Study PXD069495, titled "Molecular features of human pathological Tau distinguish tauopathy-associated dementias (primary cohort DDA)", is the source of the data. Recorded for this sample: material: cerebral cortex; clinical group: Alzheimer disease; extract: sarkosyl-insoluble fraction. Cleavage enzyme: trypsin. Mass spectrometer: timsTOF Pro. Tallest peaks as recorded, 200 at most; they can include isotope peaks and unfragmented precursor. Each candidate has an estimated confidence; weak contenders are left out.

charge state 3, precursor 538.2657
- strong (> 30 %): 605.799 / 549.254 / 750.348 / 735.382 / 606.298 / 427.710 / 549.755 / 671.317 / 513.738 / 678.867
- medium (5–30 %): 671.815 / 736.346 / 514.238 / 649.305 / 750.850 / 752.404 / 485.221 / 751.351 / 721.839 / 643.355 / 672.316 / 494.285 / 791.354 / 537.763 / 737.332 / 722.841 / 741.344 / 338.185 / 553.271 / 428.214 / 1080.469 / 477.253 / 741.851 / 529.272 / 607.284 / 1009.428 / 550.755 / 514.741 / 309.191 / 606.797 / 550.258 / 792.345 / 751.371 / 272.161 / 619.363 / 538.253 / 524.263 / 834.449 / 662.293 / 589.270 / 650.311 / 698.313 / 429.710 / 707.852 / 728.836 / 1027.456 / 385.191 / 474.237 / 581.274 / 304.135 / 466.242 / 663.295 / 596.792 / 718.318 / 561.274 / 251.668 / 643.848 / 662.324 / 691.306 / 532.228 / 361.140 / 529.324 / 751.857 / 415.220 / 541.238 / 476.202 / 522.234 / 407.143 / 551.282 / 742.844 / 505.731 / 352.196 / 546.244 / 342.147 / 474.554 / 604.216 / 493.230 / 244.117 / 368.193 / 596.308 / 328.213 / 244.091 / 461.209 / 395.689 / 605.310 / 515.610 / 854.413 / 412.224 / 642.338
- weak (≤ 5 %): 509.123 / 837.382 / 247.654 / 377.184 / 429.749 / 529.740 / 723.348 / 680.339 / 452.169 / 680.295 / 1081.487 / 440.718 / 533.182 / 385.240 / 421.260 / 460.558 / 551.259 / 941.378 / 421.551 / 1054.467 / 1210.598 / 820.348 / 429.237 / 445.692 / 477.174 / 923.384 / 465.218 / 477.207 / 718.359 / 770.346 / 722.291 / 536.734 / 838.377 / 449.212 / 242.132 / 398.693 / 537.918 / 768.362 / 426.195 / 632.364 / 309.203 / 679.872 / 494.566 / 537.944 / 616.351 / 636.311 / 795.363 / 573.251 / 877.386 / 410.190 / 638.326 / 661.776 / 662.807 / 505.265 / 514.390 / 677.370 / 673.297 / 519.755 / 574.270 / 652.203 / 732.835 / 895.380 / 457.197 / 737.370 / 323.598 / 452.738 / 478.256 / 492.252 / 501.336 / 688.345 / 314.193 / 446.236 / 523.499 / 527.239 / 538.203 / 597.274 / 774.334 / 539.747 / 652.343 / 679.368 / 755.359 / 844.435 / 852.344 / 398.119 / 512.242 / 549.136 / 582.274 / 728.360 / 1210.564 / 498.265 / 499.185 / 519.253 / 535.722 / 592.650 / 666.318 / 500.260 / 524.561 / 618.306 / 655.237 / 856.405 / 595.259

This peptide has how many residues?
Residue count: 15.

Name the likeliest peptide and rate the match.
LGTMIAGDTSGDYRR - 0.99

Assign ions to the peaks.
- y11++, 605.799
- y10++, 549.254
- y14++, 750.348
- y11++ 13C, 606.298
- y7++, 427.710
- y10++ 13C, 549.755
- y12++, 671.317
- y9++, 513.738
- y12++ 13C, 671.815
- y6-NH3+, 736.346
- y9++ 13C, 514.238
- y5-NH3+, 649.305
- y14++ 13C, 750.850
- y8++, 485.221
- y14++ 13C2, 751.351
- y13++, 721.839
- y12++ 13C2, 672.316
- y3+, 494.285
- y14-H2O++, 741.344
- y7++ 13C, 428.214
- y10-NH3+, 1080.469
- y3-NH3+, 477.253
- y14-H2O++ 13C, 741.851
- y9-NH3+, 1009.428
- y10++ 13C3, 550.755
- y9++ 13C2, 514.741
- y11++ 13C2, 606.797
- y10++ 13C2, 550.258
- b3+, 272.161
- y5-NH3+ 13C, 650.311
- b4-H2O+, 385.191
- y11-H2O++, 596.792
- y14++ 13C3, 751.857
- internal-AGD, 244.091
- y7+, 854.413
- y7-NH3+, 837.382
- y6++, 377.184
- y12-NH3++, 662.807
- y3-NH3+ 13C, 478.256
- y2-NH3+, 314.193

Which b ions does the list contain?
b3.

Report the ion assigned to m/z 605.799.
The annotation at m/z 605.799 is y11++, which stands for the last 11 residues (IAGDTSGDYRR), charge 2+.

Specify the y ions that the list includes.
y3, y6, y7, y8, y9, y10, y11, y12, y13 and y14.

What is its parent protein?
Annexin A7 (ANXA7, P20073), residues 466 to 480.